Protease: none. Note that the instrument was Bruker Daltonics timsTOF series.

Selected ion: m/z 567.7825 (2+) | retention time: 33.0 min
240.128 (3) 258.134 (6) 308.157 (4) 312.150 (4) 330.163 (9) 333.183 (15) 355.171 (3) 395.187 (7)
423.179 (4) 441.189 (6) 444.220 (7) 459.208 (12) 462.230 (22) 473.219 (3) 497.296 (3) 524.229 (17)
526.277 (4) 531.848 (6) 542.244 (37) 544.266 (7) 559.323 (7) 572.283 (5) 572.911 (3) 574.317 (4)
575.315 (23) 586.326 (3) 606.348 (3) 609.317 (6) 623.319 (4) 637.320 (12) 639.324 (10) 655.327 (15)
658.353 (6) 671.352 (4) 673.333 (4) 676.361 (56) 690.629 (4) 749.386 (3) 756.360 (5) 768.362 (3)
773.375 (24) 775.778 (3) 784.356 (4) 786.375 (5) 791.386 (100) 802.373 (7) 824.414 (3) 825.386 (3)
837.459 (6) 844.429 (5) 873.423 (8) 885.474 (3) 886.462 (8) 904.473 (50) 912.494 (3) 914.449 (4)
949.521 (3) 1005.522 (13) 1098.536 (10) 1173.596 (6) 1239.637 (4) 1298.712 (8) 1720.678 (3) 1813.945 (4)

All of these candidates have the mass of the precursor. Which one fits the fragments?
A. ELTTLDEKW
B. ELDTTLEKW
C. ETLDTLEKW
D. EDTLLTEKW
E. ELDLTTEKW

The answer is ETLDTLEKW, option C.

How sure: confident
Peak assignments:
* 312.15 = int. TLD-H2O
* 330.16 = int. TLD
* 333.18 = y2
* 441.19 = b4-H2O
* 444.22 = y3-H2O
* 459.21 = b4
* 462.23 = y3
* 542.24 = b5-H2O
* 575.32 = y4
* 655.33 = b6-H2O
* 658.35 = y5-H2O
* 673.33 = b6
* 676.36 = y5
* 773.38 = y6-H2O
* 784.36 = b7-H2O
* 791.39 = y6
* 802.37 = b7
* 886.46 = y7-H2O
* 904.47 = y7
* 1005.52 = y8